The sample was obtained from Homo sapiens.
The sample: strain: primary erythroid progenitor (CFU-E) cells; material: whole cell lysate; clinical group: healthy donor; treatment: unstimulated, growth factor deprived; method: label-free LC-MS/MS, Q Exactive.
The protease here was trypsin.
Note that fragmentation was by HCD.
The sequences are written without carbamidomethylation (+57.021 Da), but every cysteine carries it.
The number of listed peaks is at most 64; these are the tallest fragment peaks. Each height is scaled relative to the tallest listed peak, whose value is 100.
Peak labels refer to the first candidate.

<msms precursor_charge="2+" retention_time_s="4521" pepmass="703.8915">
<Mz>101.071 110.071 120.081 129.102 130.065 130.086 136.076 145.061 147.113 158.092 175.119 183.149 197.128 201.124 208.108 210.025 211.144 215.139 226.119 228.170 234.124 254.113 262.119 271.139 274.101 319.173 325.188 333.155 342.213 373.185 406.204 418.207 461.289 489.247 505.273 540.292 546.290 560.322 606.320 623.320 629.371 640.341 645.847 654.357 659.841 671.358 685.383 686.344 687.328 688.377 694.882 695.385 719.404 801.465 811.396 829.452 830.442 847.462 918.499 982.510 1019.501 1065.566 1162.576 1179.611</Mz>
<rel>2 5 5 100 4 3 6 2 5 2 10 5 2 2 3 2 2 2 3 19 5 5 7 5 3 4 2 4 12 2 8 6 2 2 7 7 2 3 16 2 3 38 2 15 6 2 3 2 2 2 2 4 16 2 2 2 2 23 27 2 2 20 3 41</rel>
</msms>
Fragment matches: 175.12 y1 +R | 319.17 y3 +GS | 406.20 y4 +S | 505.27 y5 +V | 606.32 y6 +T | 719.40 y7 +L | 847.46 y8 +Q | 918.50 y9 +A | 1065.57 y10 +F | 1179.61 y11 +N | 654.36 y12²⁺ +K | 228.17 b2 +VK | 342.21 b3 +N | 560.32 b5 +FA | 688.38 b6 +Q | 801.47 b7 +L | 158.09 y1-NH3 | 829.45 y8-H2O | 830.44 y8-NH3 | 1162.58 y11-NH3 | 645.85 y12-NH3²⁺ | 211.14 b2-NH3 | 325.19 b3-NH3 | 694.88 precursor-H2O²⁺ | 145.06 int(SG) | 197.13 int(LT-H2O) | 201.12 int(TV) | 215.14 int(LT) | 234.12 int(NF-CO) | 262.12 int(NF) | 333.16 int(NFA) | 101.07 imm. Q | 120.08 imm. F
Call: VKNFAQLTVSGSR
Estimated probability: 99%
Modified residues: none; Chemical formula: C61H103N19O19; Precursor error: +0.5 ppm; Explained intensity: 54%; Measured neutral mass: 1405.768 Da; Stretches of unproven order: G11-S12